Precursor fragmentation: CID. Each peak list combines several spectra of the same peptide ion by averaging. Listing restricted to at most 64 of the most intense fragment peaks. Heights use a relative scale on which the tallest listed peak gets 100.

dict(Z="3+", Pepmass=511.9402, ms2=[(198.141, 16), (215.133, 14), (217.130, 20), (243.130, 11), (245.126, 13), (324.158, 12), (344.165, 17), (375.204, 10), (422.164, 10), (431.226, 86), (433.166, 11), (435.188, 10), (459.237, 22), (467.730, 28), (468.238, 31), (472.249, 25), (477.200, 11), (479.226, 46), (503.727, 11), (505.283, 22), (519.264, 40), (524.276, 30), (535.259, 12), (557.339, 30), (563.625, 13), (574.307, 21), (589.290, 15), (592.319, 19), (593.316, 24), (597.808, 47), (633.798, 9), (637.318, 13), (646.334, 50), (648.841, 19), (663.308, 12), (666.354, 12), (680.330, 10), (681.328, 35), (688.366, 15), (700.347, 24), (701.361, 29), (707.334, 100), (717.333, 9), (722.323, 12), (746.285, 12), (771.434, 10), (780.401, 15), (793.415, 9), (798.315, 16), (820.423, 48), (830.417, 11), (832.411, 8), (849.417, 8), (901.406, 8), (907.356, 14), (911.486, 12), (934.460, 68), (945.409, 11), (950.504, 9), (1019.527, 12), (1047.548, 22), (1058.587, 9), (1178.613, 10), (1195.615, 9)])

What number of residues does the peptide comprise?
Peptide length = 13 residues.

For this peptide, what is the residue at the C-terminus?
Histidine [H].

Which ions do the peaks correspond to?
479.23: y_4, 592.32: y_5 +L, 707.33: y_6 +D, 820.42: y_7 +I, 934.46: y_8 +N, 467.73: y_8++, 1047.55: y_9 +L, 524.28: y_9++, 597.81: y_10++ +F, 646.33: y_11++ +P, 431.23: y_11+++, 243.13: b_2 +EI, 324.16: y_3-H2O, 574.31: y_5-H2O, 589.29: y_10-NH3++, 637.32: y_11-H2O++, 215.13: a_2, 217.13: internal-PF-CO, 245.13: internal-PF, 472.25: internal-PFLN, 700.35: internal-PFLNID, 468.24: y_8++ 13C

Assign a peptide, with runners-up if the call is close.
EIPFLNIDLHSVH (confidence 0.99)